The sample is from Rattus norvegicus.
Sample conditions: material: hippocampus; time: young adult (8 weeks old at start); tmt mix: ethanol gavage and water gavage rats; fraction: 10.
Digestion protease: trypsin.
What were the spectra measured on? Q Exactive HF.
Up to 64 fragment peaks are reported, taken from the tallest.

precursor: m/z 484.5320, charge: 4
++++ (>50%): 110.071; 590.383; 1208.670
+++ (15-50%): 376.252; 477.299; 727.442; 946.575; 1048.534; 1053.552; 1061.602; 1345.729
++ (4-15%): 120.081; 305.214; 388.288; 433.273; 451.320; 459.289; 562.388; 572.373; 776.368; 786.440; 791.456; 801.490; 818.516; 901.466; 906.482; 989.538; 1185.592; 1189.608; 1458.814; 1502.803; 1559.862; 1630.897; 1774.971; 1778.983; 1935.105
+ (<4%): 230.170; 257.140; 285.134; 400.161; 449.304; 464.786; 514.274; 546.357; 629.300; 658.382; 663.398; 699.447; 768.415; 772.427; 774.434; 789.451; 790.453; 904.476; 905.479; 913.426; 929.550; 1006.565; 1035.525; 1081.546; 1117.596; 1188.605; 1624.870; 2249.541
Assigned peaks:
m/z 451.320: y1 +K(tmtpro)
m/z 818.516: y4 +PNR
m/z 946.575: y5 +Q
m/z 1061.602: y6 +D
m/z 1208.670: y7 +F
m/z 1345.729: y8 +H
m/z 1458.814: y9 +L
m/z 1559.862: y10 +T
m/z 376.252: b1 +(tmtpro)-A
m/z 477.299: b2 +T
m/z 590.383: b3 +L
m/z 727.442: b4 +H
m/z 989.538: b6 +FD
m/z 1117.596: b7 +Q
m/z 801.490: y4-NH3
m/z 929.550: y5-NH3
m/z 459.289: b2-H2O
m/z 572.373: b3-H2O
m/z 449.304: a2
m/z 562.388: a3
m/z 699.447: a4
m/z 1935.105: precursor
m/z 257.140: internal HF-CO
m/z 285.134: internal HF
m/z 400.161: internal HFD
m/z 110.071: H immonium
m/z 120.081: F immonium
m/z 305.214: whole tag
Leading candidate: (tmtpro)-ATLHFDQPNRK(tmtpro) (99%)
Modifications: a TMTpro tag on the N-terminus and a TMTpro tag on K11
Calculated mass: 1934.0983 Da
Mass error: +0.3 ppm
Intensity explained: 72%
From protein: RAB11-binding protein RELCH (Relch, A0A8I5ZRA1)
Protein positions: 476-486